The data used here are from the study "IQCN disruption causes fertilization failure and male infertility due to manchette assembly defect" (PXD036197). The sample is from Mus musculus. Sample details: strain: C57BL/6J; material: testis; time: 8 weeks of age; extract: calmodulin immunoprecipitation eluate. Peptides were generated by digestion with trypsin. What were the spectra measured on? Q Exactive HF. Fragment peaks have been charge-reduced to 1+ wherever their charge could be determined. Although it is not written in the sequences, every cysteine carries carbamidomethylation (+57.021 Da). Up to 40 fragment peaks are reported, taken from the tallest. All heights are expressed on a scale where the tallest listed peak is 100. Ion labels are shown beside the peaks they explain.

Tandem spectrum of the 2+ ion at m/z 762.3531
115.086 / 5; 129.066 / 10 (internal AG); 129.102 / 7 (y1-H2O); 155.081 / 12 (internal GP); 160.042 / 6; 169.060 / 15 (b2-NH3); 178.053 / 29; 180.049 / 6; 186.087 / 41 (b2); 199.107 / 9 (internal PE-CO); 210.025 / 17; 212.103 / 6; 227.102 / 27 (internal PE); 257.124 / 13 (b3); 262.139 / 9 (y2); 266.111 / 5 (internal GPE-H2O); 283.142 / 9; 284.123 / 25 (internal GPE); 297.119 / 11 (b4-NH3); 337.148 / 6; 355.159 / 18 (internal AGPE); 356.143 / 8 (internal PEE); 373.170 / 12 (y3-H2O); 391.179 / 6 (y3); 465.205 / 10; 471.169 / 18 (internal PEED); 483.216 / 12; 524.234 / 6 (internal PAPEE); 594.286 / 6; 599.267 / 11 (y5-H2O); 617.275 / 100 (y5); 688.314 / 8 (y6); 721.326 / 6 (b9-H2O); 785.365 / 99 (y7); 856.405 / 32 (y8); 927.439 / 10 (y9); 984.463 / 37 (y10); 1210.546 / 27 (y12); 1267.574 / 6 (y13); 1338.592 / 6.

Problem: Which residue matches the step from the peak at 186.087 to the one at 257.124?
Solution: The distance between the peaks is 71.037, which fits the residue mass of alanine (A), 71.037.

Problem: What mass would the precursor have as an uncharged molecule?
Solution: 1522.692 Da, the result of (m/z minus 1.00728) times 2.

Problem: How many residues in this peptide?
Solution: Peptide length = 16 residues.

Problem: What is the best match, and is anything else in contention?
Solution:
1. GQAGPEGAAPAPEEDK 0.99

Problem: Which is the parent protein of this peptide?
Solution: Hypoxia up-regulated protein 1 (Hyou1, Q9JKR6), residues 670 to 685.